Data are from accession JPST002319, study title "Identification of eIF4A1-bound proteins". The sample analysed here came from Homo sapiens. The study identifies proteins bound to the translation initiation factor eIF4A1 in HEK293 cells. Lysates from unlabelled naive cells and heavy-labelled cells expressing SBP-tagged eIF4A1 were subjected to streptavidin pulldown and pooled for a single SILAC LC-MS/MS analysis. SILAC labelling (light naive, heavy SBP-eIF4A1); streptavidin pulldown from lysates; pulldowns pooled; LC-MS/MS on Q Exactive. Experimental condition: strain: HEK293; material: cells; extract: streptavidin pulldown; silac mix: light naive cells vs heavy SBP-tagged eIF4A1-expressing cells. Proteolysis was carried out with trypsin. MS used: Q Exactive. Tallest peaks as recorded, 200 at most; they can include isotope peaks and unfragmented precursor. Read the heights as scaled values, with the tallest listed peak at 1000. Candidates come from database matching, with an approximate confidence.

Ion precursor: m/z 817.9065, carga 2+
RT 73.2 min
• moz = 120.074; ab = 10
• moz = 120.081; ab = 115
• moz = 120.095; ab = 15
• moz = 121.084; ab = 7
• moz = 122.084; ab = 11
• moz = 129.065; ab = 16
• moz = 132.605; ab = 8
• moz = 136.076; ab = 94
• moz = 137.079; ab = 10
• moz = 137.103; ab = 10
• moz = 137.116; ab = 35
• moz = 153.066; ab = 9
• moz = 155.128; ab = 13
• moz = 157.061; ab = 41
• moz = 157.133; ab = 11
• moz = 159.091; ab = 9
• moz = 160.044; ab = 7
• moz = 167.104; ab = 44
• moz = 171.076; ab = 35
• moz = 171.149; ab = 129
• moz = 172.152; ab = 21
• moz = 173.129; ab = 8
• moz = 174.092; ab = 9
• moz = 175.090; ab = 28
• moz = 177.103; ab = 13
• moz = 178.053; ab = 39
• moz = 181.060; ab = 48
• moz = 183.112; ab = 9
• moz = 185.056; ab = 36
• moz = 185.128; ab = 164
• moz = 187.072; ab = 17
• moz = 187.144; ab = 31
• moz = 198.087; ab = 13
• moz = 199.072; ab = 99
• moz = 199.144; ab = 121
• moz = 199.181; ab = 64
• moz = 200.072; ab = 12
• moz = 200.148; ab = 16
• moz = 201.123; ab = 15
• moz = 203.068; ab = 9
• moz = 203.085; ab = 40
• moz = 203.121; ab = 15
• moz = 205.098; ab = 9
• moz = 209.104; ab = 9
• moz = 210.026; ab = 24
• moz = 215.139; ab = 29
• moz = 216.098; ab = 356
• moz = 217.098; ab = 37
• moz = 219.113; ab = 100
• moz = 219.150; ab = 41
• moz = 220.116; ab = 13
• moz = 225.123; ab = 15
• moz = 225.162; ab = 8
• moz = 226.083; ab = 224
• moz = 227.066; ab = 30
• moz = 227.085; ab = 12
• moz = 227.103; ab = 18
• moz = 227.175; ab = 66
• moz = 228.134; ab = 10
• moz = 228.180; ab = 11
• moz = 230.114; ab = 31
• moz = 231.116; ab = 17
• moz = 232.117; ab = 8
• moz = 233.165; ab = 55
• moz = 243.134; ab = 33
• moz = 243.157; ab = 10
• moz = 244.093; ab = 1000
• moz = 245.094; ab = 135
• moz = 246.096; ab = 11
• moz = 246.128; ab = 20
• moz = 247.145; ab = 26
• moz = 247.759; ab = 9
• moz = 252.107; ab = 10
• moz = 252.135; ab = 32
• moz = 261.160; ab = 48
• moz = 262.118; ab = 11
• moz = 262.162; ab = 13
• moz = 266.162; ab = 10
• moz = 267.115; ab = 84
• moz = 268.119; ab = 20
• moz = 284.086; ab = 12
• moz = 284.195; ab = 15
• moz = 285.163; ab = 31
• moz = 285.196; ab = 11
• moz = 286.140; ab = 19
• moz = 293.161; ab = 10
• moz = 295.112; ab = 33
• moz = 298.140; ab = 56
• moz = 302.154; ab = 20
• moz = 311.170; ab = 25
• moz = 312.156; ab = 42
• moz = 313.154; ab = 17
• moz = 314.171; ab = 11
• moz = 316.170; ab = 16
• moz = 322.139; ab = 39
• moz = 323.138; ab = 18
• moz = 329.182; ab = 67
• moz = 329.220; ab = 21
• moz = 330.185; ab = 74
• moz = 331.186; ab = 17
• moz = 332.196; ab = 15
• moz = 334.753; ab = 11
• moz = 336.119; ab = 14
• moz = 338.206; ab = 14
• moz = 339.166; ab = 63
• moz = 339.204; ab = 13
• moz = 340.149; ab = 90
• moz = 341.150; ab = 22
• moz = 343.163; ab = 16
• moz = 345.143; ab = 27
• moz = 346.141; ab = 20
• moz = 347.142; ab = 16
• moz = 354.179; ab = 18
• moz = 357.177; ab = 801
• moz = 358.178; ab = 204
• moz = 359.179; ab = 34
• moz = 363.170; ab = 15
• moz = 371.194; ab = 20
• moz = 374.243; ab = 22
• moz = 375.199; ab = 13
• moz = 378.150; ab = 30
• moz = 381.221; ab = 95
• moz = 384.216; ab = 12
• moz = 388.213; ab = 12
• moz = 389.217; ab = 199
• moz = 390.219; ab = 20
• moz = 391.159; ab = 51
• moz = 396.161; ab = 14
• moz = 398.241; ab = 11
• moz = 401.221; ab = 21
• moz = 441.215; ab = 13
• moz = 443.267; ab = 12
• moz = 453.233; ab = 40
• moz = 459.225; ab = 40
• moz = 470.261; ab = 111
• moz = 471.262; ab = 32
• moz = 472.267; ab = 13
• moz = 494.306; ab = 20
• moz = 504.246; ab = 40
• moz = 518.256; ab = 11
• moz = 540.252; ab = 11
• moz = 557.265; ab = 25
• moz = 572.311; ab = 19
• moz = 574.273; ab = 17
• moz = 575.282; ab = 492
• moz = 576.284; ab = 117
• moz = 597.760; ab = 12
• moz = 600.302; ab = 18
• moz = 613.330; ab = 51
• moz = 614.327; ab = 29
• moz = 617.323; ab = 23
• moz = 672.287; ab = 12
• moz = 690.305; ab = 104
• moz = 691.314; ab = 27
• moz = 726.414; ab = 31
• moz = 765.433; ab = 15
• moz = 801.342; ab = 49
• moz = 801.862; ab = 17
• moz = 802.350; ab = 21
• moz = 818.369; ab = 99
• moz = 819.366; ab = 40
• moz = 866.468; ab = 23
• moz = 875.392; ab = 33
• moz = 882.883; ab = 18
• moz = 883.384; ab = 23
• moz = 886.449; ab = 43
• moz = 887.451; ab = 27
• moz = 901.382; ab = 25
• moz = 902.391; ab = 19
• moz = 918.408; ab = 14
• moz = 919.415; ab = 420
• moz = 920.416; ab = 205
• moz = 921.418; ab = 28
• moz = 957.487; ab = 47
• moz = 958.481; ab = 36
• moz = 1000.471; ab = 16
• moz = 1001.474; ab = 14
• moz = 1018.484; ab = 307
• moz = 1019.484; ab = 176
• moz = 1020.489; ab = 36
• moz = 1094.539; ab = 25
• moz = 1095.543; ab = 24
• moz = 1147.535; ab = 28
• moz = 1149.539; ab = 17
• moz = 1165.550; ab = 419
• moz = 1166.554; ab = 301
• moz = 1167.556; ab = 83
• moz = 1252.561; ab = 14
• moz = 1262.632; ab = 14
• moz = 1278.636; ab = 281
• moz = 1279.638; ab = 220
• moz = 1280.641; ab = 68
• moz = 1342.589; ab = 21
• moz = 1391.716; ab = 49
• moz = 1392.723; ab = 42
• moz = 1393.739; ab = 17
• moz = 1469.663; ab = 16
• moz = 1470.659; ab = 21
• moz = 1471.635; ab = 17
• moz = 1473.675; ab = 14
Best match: NEILFVTQDGEGFR(+10.01)
P(correct): 0.99
Modified residues: a heavy SILAC label on R14
Theoretical neutral mass: 1633.7976 Da
Bond coverage: 11 of 13
Protein's organism: Homo sapiens
Neutral mass: 1633.798 Da
Marked peaks: y1 (185.128); y2 (332.196); y3 (389.217); y4 (518.256); y5 (575.282); y6 (690.305); y8 (919.415); y9 (1018.484); y10 (1165.550); y11 (1278.636); y12 (1391.716); b2 (244.093); b3 (357.177); b4 (470.261); y5-H2O (557.265); y7-NH3 (801.342); y9-H2O (1000.471); y10-H2O (1147.535); y10-H2O²⁺ (574.273); b2-H2O (226.083); b2-NH3 (227.066); b3-H2O (339.166); b3-NH3 (340.149); b4-NH3 (453.233); b5-NH3 (600.302); a2 (216.098); a3 (329.182); internal-VT-CO (173.129); internal-GF-CO (177.103); internal-VT-H2O (183.112); internal-GE (187.072); internal-IL-CO (199.181); internal-VT (201.123); internal-GF (205.098); internal-EI-CO (215.139); internal-FV-CO (219.150); internal-EI-H2O (225.123); internal-IL (227.175); internal-TQ (230.114); internal-LF-CO (233.165); internal-EI (243.134); internal-FV (247.145); internal-LF (261.160); internal-TQD (345.143); internal-ILF (374.243); internal-GEGF (391.159); imm. F (120.081); imm. F M+1 (121.084); b2-H2O M+1 (227.085); internal-IL M+1 (228.180); b2 M+1 (245.094); b2 M+2 (246.096); internal-LF M+1 (262.162); b3-NH3 M+1 (341.150); b3 M+1 (358.178); b3 M+2 (359.179); y3 M+1 (390.219); b4 M+1 (471.262); b4 M+2 (472.267); y5 M+1 (576.284); y6 M+1 (691.314); y7-NH3 M+1 (802.350); y8 M+1 (920.416); y8 M+2 (921.418); y9-H2O M+1 (1001.474); y9 M+1 (1019.484); y9 M+2 (1020.489); y10 M+1 (1166.554); y10 M+2 (1167.556); y11 M+1 (1279.638); y11 M+2 (1280.641); y12 M+1 (1392.723)